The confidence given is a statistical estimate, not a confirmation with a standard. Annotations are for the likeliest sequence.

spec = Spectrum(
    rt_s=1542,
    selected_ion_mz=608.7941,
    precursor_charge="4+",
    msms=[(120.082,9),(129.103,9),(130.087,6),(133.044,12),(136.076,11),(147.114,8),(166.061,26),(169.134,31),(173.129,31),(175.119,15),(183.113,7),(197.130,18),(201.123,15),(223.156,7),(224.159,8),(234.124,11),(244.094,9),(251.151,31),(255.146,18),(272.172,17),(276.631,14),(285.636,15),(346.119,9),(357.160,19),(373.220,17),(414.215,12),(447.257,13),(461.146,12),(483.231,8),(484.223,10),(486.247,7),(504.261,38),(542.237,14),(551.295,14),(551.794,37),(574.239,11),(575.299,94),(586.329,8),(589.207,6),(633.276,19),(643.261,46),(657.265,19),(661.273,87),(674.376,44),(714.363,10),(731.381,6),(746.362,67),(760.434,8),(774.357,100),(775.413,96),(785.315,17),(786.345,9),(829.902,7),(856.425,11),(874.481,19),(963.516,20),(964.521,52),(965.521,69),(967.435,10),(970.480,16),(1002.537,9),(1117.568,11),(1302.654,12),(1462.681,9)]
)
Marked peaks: {"y1": 175.119, "y2": 272.172, "y3": 373.220, "y4": 504.261, "y5": 575.299, "y7": 775.413, "y8": 874.481, "y9": 1002.537, "y10": 1117.568, "y12": 1302.654, "y13": 1462.681, "y15(2+)": 829.902, "b4": 574.239, "b5": 661.273, "b6": 774.357, "b8": 970.480, "y2-17": 255.146, "y4-18": 486.247, "b5-18": 643.261, "a5": 633.276, "a6": 746.362, "internal-PV-28": 169.134, "internal-SI-28": 173.129, "internal-SI-18": 183.113, "internal-PV": 197.130, "internal-SI": 201.123, "internal-QD": 244.094, "internal-C(cam)GQ": 346.119, "internal-PVC(cam)": 357.160, "internal-C(cam)GQD": 461.146, "internal-PVC(cam)GQ": 542.237, "internal-PVC(cam)GQD": 657.265, "immonium C(cam)": 133.044}
First choice: RQEC(cam)SIPVC(cam)GQDQVTVAMTPR
Est. probability: 0.99
Elemental formula: C98H166N32O34S3; Theoretical neutral mass: 2431.1406 Da; Error: +2.7 ppm; Share of listed intensity explained: 64%; Backbone bonds with an ion: 14 of 20; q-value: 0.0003; Source protein: Prothrombin (F2, P00734); Taxon: Homo sapiens; Precursor neutral mass: 2431.147 Da

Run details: organism=Homo sapiens. Sample conditions: material: cord blood serum; clinical group: HLA-conferred type 1 diabetes risk; time: birth. Digestion was done with trypsin. MS2 spectra: HCD, acquired on Q Exactive HF.